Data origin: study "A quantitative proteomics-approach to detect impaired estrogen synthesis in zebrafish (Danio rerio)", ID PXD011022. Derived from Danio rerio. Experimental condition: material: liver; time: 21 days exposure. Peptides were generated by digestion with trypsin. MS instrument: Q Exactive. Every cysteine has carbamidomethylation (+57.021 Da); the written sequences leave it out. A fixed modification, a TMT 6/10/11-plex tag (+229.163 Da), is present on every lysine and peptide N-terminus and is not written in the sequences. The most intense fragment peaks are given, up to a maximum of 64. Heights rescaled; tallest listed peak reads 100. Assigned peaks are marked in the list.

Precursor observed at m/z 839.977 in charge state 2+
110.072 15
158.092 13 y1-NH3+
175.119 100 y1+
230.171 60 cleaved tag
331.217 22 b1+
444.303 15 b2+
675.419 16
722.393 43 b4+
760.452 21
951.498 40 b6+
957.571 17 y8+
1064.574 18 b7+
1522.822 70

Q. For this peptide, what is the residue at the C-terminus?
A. Arginine (R)

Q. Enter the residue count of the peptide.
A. The peptide has 12 residues.

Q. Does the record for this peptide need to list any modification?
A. No, none.

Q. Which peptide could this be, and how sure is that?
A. TLYDTQLLVLDR
Confidence: 0.99
Alternatives: none in contention